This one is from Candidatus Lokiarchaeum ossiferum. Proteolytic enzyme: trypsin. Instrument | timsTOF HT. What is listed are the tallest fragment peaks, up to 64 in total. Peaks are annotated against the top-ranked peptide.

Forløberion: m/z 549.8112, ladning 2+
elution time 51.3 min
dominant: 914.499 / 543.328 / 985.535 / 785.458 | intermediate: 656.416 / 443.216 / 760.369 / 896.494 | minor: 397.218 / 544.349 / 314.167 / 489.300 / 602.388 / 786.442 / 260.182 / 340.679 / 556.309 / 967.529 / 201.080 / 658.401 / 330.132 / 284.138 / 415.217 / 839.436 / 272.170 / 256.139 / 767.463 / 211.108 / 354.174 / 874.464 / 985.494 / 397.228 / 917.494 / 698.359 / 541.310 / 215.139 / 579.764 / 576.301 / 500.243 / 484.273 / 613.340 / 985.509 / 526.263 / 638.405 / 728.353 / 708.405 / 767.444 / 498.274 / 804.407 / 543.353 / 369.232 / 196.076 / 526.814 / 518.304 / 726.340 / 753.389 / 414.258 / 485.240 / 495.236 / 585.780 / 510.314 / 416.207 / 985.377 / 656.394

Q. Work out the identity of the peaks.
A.
* 543.328 = y4
* 272.170 = y4(2+)
* 656.416 = y5 +L
* 785.458 = y6 +E
* 914.499 = y7 +E
* 985.535 = y8 +A
* 314.167 = b3 +LAE
* 443.216 = b4 +E
* 839.436 = b7 +LPW
* 767.444 = y6-H2O
* 896.494 = y7-H2O
* 967.529 = y8-H2O
* 484.273 = y8-H2O(2+)
* 415.217 = a4
* 541.310 = p-NH3(2+)
* 284.138 = int PW
* 330.132 = int AEE

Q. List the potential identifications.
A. LAEELPWLK
Estimated probability: 0.99
Alternatives: n/a